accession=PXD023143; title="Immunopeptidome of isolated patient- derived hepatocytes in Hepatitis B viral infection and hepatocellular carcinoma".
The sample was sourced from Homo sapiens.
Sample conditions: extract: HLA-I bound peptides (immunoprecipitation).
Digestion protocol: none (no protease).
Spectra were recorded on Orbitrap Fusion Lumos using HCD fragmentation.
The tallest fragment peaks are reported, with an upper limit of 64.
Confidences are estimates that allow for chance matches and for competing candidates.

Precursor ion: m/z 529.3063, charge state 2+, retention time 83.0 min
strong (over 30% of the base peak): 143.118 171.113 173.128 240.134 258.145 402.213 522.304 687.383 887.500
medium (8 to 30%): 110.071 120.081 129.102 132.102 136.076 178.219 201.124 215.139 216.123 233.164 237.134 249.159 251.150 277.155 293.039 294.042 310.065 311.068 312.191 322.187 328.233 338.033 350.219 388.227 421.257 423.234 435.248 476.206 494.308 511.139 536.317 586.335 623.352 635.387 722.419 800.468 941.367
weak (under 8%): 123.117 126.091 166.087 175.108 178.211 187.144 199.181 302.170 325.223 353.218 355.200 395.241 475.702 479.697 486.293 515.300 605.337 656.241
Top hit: GLSLTAIHVF (prob. 99%)
PTMs: none | Molecular formula: C50H80N12O13 | Calculated monoisotopic mass: 1056.5968 Da | Error: +1.2 ppm | Intensity explained: 59% | Cleavages seen: 7 of 9 | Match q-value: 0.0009 | Organism: Homo sapiens | Neutral mass: 1056.598 Da | Order taken from the database: G1-L2, H8-V9
Peaks accounted for:
Imm-H 110.07
Imm-F 120.08
a2 143.12
y1 166.09
b2 171.11
int. LS-CO 173.13
int. LT-CO 187.14
int. LS 201.12
int. LT 215.14
int. HV 237.13
b3-H2O 240.13
int. IH 251.15
b3 258.15
int. SLT 302.17
int. AIH 322.19
int. IHV 350.22
b4-H2O 353.22
b8-H2O²⁺ 388.23
y3 402.21
int. AIHV 421.26
int. TAIH 423.23
y8-H2O²⁺ 435.25
y4 515.30
y5 586.34
y6 687.38
y7 800.47
y8 887.50